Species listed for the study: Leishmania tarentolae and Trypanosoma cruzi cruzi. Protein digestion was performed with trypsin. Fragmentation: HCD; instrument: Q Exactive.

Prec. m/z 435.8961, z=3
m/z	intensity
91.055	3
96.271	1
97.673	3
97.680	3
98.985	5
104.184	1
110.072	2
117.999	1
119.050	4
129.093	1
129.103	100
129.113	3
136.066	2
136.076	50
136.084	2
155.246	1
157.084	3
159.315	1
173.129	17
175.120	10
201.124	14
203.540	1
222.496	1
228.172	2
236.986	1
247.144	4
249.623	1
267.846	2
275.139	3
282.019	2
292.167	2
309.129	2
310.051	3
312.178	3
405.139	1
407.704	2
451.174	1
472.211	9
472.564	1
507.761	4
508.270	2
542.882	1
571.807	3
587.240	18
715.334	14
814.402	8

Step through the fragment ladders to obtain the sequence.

Precursor at m/z 435.8961 and 3+, hence neutral mass 1304.666 Da.

y-ion ladder, read starting at the C-terminus, from H2O plus a proton (19.018):
y1 175.120: +156.102 = R
y2 312.178: +137.058 = H
y3 472.211: +160.033 = C(+57.02)
y4 587.240: +115.029 = D
y5 715.334: +128.094 = K
y6 814.402: +99.068 = V
Last y ion to whole peptide (MH+): 491.27 = a gap (residues unknown)

Reading, N- to C-terminus: <491.27>VKDC[Carbamidomethyl]HR (unresolved stretches are given as masses).

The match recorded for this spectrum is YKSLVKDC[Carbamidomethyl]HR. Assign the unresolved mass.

The gap of 491.27 is YKSL, calculated 491.274.
Total: 1304.666 Da calculated, 1304.666 Da from the precursor.

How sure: very strong
What each peak is:
175.120 → y1
312.178 → y2
472.211 → y3
587.240 → y4
715.334 → y5
814.402 → y6
407.704 → y6^2+
507.761 → y8^2+
571.807 → y9^2+
292.167 → b2
275.139 → b2-17
110.072 → imm H
129.113 → imm R
136.076 → imm Y